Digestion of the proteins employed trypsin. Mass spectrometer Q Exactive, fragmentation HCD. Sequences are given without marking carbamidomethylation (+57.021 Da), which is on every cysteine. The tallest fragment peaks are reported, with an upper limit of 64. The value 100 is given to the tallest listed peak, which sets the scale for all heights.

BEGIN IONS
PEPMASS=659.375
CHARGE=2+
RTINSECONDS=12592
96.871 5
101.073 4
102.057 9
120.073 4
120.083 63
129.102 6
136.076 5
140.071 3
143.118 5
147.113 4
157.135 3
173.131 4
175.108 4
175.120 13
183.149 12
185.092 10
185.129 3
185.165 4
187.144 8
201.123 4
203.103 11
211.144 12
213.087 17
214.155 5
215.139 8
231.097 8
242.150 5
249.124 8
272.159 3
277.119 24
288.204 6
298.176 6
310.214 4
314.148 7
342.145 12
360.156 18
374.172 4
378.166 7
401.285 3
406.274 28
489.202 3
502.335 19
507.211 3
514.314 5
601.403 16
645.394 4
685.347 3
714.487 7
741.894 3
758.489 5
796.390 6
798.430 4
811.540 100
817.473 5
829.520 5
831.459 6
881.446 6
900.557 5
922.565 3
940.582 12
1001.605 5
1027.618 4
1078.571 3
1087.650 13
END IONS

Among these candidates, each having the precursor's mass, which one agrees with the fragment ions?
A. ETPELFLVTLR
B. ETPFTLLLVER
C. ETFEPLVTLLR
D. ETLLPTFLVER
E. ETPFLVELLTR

Answer: C (ETFEPLVTLLR). The counts of b and y ions that match are 5 for A, 3 for B, 13 for C, 3 for D and 4 for E.

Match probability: 0.99
Fragment assignments:
811.540: y7
120.083: imm F
406.274: y7++
277.119: internal FE
502.335: y4
360.156: b3-H2O
213.087: b2-H2O
601.403: y5
1087.650: y9
175.120: y1
940.582: y8
183.149: internal PL-CO
211.144: internal PL
203.103: a2
102.057: a1
187.144: internal TL-CO
215.139: internal TL
231.097: b2
249.124: internal TF
714.487: y6
378.166: b3
288.204: y2
201.123: internal VT
374.172: internal FEP
310.214: internal PLV
489.202: b4-H2O
922.565: y8-H2O
401.285: y3
507.211: b4